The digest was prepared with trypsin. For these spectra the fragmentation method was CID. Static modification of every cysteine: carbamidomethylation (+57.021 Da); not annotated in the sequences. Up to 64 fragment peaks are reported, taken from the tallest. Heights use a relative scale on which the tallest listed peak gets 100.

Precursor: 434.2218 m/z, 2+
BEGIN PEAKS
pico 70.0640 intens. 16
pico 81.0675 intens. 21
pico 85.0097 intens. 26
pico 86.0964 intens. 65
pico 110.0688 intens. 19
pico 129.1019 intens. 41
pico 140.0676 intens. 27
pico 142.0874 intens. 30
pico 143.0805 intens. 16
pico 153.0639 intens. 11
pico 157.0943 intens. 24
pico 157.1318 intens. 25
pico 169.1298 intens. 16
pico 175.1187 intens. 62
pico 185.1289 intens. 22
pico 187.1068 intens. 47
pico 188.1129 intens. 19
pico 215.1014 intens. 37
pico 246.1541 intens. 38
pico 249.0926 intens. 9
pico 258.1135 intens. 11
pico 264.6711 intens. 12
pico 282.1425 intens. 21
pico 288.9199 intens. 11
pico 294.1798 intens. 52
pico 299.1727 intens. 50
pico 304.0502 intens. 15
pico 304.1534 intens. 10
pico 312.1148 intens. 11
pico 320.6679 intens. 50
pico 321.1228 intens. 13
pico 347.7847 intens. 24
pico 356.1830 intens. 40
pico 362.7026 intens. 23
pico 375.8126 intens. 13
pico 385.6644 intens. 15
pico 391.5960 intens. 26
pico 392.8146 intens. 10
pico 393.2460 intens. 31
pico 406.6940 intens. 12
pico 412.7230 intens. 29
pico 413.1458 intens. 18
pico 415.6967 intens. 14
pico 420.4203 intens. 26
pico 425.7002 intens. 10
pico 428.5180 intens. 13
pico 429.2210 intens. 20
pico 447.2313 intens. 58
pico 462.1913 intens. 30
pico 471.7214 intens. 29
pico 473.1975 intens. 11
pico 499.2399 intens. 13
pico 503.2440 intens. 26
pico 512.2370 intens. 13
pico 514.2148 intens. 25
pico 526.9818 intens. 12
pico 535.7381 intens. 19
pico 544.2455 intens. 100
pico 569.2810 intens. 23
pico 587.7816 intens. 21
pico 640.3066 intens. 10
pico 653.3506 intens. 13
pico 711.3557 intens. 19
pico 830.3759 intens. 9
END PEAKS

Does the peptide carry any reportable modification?
Yes. To be listed: carbamylation on the N-terminus.

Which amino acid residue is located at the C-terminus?
Arginine (R).

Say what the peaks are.
86.0964 [immonium L/I], 110.0688 [immonium H], 129.1019 [a(1)], 157.0943 [b(1)], 175.1187 [y(1)], 246.1541 [y(2)], 299.1727 [b(3)], 320.6679 [y(6)^2], 356.1830 [y(7)^2], 569.2810 [y(5)], 640.3066 [y(6)], 711.3557 [y(7)]

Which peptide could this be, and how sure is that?
[+43.0058]-IAAAHDAR
Confidence in the match: highly likely, 90%
Other contenders: none